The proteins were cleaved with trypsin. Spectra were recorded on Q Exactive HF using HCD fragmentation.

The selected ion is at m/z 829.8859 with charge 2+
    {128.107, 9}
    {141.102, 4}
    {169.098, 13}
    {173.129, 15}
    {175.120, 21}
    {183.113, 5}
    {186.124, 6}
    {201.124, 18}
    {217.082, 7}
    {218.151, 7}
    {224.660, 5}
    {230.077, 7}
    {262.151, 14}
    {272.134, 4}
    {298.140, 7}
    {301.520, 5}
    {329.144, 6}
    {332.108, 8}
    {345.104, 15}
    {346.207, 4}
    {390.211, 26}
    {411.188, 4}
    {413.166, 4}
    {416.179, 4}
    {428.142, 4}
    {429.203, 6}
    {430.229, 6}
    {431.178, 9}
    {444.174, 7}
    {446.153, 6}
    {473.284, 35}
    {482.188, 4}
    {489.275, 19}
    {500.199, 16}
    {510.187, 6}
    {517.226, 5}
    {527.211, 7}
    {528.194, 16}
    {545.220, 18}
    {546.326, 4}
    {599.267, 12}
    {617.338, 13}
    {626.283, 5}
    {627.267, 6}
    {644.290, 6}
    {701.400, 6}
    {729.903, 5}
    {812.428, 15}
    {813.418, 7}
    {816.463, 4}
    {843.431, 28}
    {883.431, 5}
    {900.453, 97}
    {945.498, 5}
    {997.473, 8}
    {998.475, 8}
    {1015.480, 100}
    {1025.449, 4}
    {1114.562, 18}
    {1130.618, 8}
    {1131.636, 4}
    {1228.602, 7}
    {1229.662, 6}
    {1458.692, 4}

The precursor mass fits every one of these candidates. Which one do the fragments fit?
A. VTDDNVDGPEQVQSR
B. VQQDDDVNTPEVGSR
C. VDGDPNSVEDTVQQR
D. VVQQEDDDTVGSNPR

Option A. The matched b and y ions number 14 for A, 2 for B, 1 for C and 1 for D.

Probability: 0.99
Fragment ions:
175.120 y1 +R
262.151 y2 +S
390.211 y3 +Q
489.275 y4 +V
617.338 y5 +Q
843.431 y7 +PE
900.453 y8 +G
1015.480 y9 +D
1114.562 y10 +V
1228.602 y11 +N
201.124 b2 +VT
431.178 b4 +DD
545.220 b5 +N
644.290 b6 +V
883.431 y8-NH3
997.473 y9-H2O
183.113 b2-H2O
298.140 b3-H2O
413.166 b4-H2O
527.211 b5-H2O
528.194 b5-NH3
626.283 b6-H2O
627.267 b6-NH3
173.129 a2
517.226 a5
217.082 internal-TD
230.077 internal-DN
329.144 internal-DNV
332.108 internal-TDD
345.104 internal-DDN
444.174 internal-DDNV
446.153 internal-TDDN
998.475 y9-H2O 13C